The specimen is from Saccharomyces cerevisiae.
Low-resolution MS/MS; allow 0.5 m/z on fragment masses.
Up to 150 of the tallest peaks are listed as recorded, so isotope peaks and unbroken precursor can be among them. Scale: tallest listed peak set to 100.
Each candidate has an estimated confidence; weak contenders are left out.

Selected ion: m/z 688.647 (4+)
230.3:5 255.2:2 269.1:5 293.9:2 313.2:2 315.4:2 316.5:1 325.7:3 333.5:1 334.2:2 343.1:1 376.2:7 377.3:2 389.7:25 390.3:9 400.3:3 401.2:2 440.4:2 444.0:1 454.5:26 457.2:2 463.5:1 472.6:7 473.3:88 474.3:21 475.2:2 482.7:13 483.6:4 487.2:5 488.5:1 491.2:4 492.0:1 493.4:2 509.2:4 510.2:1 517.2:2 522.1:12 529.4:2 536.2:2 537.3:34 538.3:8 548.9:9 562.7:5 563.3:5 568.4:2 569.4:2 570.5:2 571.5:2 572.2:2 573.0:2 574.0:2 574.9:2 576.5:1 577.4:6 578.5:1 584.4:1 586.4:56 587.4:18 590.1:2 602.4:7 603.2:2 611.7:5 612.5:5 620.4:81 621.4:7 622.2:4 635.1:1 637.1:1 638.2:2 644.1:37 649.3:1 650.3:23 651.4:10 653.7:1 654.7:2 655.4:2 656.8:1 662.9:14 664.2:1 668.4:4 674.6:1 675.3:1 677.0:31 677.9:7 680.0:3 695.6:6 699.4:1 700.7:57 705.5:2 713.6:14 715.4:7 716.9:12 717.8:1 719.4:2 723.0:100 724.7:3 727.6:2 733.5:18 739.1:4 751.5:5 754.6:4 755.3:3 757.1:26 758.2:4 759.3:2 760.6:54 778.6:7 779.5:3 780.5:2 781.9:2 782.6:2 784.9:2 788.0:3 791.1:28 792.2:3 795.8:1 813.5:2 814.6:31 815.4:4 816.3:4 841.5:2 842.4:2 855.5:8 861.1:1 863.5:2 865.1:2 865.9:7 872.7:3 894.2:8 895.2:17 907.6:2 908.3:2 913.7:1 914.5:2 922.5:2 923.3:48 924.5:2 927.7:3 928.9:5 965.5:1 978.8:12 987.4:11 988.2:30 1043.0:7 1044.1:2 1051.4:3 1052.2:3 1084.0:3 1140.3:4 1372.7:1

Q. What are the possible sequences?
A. [TMT6plex]-LGHIQEGC[Carbamidomethyl]DILDEK[TMT6plex]VLPK[TMT6plex] (confident)

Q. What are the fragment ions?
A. 376.2: y1, 377.3: y1 isotope, 389.7: b5^2, 400.3: b2, 454.5: b6^2, 473.3: y2, 474.3: y2 isotope, 482.7: b7^2, 509.2: a3, 522.1: y5^2, 537.3: b3, 538.3: b3 isotope, 568.4: y3-H2O, 586.4: y3, 587.4: y3 isotope, 620.4: b9^2, 644.1: y7^2, 650.3: b4, 651.4: b4 isotope, 677.0: b10^2, 700.7: y8^2, 723.0: b15^3, 733.5: b11^2, 757.1: y9^2, 760.6: b16^3, 778.6: b5, 779.5: b5 isotope, 791.1: b12^2, 814.6: y10^2, 855.5: b13^2, 923.3: y12^2, 978.8: y13-H2O^2, 987.4: y13^2, 1140.3: b16^2

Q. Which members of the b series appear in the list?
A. b2, b3, b4, b5, b6, b7, b9, b10, b11, b12, b13, b15 and b16.

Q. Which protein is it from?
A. IML2-like protein YKR018C (YKR018C, P36114), residues 629 to 646.

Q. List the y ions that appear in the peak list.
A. y1, y2, y3, y5, y7, y8, y9, y10, y12 and y13.

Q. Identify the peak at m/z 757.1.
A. The peak at m/z 757.1 belongs to y9^2, i.e. the last 9 residues (ILDEKVLPK), charge 2+.